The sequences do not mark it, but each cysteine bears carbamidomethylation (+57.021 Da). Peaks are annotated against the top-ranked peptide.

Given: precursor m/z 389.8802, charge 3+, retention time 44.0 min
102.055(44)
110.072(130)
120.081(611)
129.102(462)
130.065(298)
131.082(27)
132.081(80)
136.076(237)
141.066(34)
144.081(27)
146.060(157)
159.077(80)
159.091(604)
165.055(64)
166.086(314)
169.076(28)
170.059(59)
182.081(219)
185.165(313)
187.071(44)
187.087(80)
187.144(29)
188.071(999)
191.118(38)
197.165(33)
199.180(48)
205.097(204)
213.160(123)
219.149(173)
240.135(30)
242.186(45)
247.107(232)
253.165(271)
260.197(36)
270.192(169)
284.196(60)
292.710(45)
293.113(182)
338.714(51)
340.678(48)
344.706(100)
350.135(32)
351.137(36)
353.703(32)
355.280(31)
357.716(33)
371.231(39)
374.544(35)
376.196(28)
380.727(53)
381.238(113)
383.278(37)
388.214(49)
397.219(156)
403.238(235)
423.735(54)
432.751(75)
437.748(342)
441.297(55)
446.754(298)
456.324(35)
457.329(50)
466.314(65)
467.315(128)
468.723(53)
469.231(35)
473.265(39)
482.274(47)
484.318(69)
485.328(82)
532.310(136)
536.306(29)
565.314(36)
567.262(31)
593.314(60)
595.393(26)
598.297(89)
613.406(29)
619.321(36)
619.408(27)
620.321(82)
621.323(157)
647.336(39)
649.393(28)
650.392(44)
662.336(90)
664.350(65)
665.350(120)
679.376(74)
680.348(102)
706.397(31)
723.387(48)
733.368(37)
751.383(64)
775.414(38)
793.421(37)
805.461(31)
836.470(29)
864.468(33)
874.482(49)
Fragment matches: y1 +W at 205.097, b2 +VL at 213.160, b5 +IRH at 619.408, b6^2+ +G at 338.714, b7 +E at 805.461, b7^2+ at 403.238, b8^2+ +S at 446.754, b9^2+ +A at 482.274, y1-18 at 187.087, y8-18^2+ at 469.231, b8-18 at 874.482, b8-18^2+ at 437.748, b9-18^2+ at 473.265, a2 at 185.165, int(LIR) at 383.278, imm E at 102.055, imm H at 110.072, imm W at 159.091
Leading candidate: VLIRHGESAW
Confidence: high, 99%
Elemental formula: C53H82N16O14
Precursor mass error: -0.7 ppm
Backbone bonds with an ion: 6 of 9
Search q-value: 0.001
Taxon: Homo sapiens
Residues whose order the peaks leave open: V1-L2, I3-H5

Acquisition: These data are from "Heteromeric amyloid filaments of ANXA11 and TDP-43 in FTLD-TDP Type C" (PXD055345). The biological material was derived from Homo sapiens. Enzyme: chymotrypsin. Precursors were fragmented using HCD; instrument: Q Exactive Plus.